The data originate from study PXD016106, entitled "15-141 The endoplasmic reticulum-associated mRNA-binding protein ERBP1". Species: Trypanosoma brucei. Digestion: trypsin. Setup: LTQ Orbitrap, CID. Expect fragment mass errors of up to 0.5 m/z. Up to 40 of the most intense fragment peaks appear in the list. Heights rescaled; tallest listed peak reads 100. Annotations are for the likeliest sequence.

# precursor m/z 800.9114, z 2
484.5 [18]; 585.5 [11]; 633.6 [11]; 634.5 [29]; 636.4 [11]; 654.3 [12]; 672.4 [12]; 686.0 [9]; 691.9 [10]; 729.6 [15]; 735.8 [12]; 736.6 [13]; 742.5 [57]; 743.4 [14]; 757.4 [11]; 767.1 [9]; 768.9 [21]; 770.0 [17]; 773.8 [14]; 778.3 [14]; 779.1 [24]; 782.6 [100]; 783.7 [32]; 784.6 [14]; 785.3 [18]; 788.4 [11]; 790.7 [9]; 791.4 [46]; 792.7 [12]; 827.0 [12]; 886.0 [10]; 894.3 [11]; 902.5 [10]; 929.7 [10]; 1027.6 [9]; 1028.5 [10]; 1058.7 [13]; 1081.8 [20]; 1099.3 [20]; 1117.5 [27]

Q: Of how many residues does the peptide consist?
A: A total of 15 residues.

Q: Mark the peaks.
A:
  484.5 y4
  585.5 y5 +T
  729.6 y7 +SG
  929.7 y9 +LS
  1058.7 y10 +E
  736.6 y14++
  672.4 b6
  785.3 b7 +L
  1117.5 b11
  654.3 b6-H2O

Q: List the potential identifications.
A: EADQVELSSGTPIVR
Estimated probability: 0.99

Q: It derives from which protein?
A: Uncharacterized protein (Tb11.02.0980, Q386G2), residues 544 to 558.

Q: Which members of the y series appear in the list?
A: y4, y5, y7, y9, y10 and y14.